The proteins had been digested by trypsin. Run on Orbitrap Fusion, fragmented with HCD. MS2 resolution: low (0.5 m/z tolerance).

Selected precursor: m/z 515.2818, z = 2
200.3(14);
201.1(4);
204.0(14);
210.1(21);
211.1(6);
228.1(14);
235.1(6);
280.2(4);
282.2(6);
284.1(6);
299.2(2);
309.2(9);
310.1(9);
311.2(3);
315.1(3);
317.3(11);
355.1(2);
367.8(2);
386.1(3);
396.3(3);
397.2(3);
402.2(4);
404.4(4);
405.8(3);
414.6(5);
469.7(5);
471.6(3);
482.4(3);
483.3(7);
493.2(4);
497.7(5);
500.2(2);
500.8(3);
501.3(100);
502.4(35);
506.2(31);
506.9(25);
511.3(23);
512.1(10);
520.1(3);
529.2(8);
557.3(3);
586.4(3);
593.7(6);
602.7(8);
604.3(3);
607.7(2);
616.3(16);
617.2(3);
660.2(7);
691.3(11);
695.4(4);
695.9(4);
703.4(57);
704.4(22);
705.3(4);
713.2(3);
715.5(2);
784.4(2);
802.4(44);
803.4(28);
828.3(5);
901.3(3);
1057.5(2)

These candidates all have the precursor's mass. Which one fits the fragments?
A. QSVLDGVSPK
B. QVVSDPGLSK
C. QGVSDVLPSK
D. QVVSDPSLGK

Pick D, QVVSDPSLGK.

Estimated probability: 0.99
Annotated peaks:
204.0	y2
210.1	b2-H2O
228.1	b2
309.2	b3-H2O
317.3	y3
396.3	b4-H2O
397.2	b4-NH3
404.4	y4
483.3	y5-H2O
501.3	y5
502.4	y5 M+1
506.2	precursor-H2O^2+
511.3	b5-H2O
512.1	b5-H2O M+1
529.2	b5
616.3	y6
617.2	y6 M+1
695.4	b7-H2O
703.4	y7
704.4	y7 M+1
784.4	y8-H2O
802.4	y8
803.4	y8 M+1